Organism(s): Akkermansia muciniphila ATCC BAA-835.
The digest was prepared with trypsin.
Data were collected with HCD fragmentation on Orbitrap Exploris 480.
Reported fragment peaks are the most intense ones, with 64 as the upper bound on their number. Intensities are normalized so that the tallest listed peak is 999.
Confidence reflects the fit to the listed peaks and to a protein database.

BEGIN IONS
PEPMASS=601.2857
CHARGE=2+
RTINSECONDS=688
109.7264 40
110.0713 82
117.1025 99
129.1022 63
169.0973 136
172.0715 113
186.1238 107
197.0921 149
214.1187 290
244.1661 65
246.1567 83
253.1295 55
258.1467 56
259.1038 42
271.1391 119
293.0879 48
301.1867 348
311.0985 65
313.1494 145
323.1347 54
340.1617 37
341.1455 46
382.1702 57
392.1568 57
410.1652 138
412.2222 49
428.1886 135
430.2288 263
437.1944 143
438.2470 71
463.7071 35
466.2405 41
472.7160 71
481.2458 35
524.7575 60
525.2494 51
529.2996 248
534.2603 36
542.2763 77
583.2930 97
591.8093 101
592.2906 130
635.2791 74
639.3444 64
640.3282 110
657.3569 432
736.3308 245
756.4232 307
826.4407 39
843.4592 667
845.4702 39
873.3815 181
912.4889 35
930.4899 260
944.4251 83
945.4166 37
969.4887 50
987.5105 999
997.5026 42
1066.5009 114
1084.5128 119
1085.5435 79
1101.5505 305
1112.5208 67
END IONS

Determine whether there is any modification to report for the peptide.
No, none.

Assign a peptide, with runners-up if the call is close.
SGIAHTMEEAR (firm)

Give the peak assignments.
immonium H (110.0713); y2 (246.1567); b3 (258.1467); y7-H2O++ (428.1886); y7++ (437.1944); a5 (438.2470); y8-H2O++ (463.7071); b5 (466.2405); y8++ (472.7160); prec-H2O++ (592.2906); y5 (635.2791); y6 (736.3308); y7 (873.3815); y8 (944.4251)
Probable second peptide in the scan: VNGSSVQVEGPK (2+, m/z 600.81): b2 (214.1187); y2 (244.1661); b3 (271.1391); y3 (301.1867); y4 (430.2288); y5 (529.2996); y6 (657.3569); y7 (756.4232); y8 (843.4592); y9 (930.4899); y10 (987.5105); y11 (1101.5505)